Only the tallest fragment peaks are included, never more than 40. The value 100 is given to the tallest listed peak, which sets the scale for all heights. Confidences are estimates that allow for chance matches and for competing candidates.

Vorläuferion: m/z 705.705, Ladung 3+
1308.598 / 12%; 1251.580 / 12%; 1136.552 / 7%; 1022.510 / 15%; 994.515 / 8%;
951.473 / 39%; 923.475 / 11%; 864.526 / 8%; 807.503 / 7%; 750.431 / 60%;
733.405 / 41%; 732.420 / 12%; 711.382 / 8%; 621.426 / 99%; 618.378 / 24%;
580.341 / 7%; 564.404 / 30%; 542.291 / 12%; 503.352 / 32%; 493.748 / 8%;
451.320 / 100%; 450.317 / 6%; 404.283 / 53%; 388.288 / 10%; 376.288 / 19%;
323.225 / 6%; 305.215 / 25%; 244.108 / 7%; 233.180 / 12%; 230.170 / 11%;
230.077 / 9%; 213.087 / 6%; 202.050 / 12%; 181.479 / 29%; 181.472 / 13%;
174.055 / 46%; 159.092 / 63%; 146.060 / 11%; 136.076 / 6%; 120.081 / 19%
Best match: [TMTpro]-VVDDW[Dioxidation]ANDGWGLK[TMTpro] - 0.90
PTMs: a TMTpro tag on the N-terminus, dioxidation on W5 and a TMTpro tag on K13
Elemental formula: C83[13C]14H145N19[15N]4O29
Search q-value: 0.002
Neutral mass: 2114.093 Da
Matched peaks:
159.092,imm. W
230.077,internal ND
244.108,internal GW
305.215,intact tag
376.288,a1
404.283,b1
451.320,y1
503.352,b2
564.404,y2
618.378,b3
621.426,y3
733.405,b4
807.503,y4
864.526,y5
923.475,a5
951.473,b5
994.515,a6
1022.510,b6
1136.552,b7
1251.580,b8
1308.598,b9

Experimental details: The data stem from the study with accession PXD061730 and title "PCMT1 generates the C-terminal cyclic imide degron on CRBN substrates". Species listed for the study: Homo sapiens and Mus musculus. The study tests whether the enzyme PCMT1 forms the C-terminal cyclic imide degron recognised by cereblon (CRBN), and how PCMT1 and CRBN regulate substrates such as GLUL and PPA1. The deposited runs are high-pH fractions of one TMT-multiplexed proteome of hippocampus from wild-type and Crbn knockout mice, with 4 mice per genotype. The sample: run type: fraction series; material: hippocampus; tmt channels: wild type and Crbn knockout mice (4 each); fraction: 10. The digest was prepared with trypsin. Spectra were acquired by HCD fragmentation; the instrument was Orbitrap Eclipse.